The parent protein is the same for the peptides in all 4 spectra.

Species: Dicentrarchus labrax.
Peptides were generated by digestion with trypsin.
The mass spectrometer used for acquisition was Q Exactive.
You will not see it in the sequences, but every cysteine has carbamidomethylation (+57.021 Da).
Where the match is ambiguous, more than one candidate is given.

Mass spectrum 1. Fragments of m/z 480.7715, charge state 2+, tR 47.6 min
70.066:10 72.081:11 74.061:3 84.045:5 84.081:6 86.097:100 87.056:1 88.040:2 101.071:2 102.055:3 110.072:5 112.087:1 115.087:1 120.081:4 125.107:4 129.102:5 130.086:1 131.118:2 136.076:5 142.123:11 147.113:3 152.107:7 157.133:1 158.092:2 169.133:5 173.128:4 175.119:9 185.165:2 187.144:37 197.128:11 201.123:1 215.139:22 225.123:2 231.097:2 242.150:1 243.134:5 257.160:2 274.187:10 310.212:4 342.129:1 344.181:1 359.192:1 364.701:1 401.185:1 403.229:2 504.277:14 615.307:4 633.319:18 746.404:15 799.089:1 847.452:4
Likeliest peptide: LTLETEVR (0.99)
What each peak is: y1 +R (175.12); y2 +V (274.19); y3 +E (403.23); y4 +T (504.28); y5 +E (633.32); y6 +L (746.40); y7 +T (847.45); b2 +LT (215.14); y1-NH3 (158.09); y2-NH3 (257.16); y5-H2O (615.31); y6-H2O^2+ (364.70); b2-H2O (197.13); b3-H2O (310.21); a2 (187.14); int. LE-H2O (225.12); int. ET (231.10); int. LE (243.13); int. TLE (344.18); immonium V (72.08); immonium T (74.06); immonium E-H2O (84.05); immonium L/I (86.10); immonium E (102.06); immonium R-NH3 (112.09)

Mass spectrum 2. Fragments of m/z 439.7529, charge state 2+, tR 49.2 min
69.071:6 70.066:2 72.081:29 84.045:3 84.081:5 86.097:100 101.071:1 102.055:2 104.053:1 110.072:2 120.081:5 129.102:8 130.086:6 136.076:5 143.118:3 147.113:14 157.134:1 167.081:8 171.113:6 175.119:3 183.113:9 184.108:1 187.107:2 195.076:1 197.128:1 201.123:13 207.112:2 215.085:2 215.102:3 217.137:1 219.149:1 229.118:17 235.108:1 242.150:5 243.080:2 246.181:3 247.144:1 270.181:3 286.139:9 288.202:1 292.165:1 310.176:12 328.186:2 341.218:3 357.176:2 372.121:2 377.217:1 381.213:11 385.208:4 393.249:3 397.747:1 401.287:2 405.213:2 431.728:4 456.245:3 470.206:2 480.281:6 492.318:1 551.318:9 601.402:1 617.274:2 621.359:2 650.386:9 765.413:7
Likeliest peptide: IDVAVAYK (0.99)
What each peak is: y1 +K (147.11); y2 +Y (310.18); y3 +A (381.21); y4 +V (480.28); y5 +A (551.32); y6 +V (650.39); y7 +D (765.41); b2 +ID (229.12); b3 +V (328.19); y1-H2O (129.10); y1-NH3 (130.09); y2-H2O (292.17); a2 (201.12); int. VA-CO (143.12); int. VA (171.11); int. DV-CO (187.11); int. AY-CO (207.11); int. DV (215.10); int. AY (235.11); int. AVA (242.15); int. VAV (270.18); int. DVA (286.14); int. VAVA (341.22); int. DVAV (385.21); int. AVAY (405.21); immonium V (72.08); immonium K-NH3 (84.08); immonium L/I (86.10); immonium Y (136.08)

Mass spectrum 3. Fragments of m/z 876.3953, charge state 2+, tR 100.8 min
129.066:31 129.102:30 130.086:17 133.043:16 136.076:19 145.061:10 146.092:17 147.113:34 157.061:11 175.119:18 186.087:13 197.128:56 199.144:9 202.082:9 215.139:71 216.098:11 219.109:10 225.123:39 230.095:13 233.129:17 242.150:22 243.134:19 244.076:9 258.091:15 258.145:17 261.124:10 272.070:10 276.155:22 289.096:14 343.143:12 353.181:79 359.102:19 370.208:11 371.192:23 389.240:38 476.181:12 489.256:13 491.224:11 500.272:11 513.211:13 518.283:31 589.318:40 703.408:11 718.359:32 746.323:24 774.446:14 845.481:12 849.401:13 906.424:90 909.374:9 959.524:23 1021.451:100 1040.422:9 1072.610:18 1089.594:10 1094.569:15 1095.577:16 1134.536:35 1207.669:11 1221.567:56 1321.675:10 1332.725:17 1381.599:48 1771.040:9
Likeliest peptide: ELQCSLDGMEAELEK (0.99)
What each peak is: y1 +K (147.11); y2 +E (276.16); y3 +L (389.24); y4 +E (518.28); y5 +A (589.32); y6 +E (718.36); y7 +M (849.40); y8 +G (906.42); y9 +D (1021.45); y10 +L (1134.54); y11 +S (1221.57); y12 +C (1381.60); b2 +EL (243.13); b3 +Q (371.19); y1-H2O (129.10); y1-NH3 (130.09); y2-H2O (258.15); y4-H2O (500.27); y13-H2O^2+ (746.32); b2-H2O (225.12); b3-H2O (353.18); b4-H2O (513.21); a2 (215.14); int. LQ (242.15); int. QC (289.10); int. CSLD (476.18); immonium C(cam) (133.04)

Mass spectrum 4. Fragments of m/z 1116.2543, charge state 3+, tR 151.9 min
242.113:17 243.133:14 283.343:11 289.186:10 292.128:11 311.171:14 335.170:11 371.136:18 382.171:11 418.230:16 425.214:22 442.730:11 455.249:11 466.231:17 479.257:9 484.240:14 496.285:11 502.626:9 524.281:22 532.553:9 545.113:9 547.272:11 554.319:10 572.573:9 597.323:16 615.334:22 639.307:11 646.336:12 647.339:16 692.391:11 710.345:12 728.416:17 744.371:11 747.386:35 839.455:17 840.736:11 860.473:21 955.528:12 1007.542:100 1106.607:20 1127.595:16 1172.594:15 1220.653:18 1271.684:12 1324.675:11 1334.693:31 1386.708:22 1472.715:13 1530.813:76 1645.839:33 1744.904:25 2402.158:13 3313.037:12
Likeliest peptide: GTTLELLEAQAASGFIVDPVNNVFLTVEEAAK (0.99)
What each peak is: y3 +AAK (289.19); y4 +E (418.23); y5 +E (547.27); y6 +V (646.34); y7 +T (747.39); y8 +L (860.47); y9 +F (1007.54); y10 +V (1106.61); y11 +N (1220.65); y12 +N (1334.69); y14 +PV (1530.81); y15 +D (1645.84); y16 +V (1744.90); b6 (615.33); b7 +L (728.42); b11 (1127.60); b3-H2O (242.11); b5-H2O (484.24); b6-H2O (597.32); b8-H2O (839.46); b14-H2O (1324.68); b15-NH3 (1472.72); int. LE (243.13); int. SGF (292.13); int. PVN (311.17); int. PVNN (425.21); int. PVNNV (524.28)

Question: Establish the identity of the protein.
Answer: Desmoplakin a (LOC127373778, A0A8C4HWH1).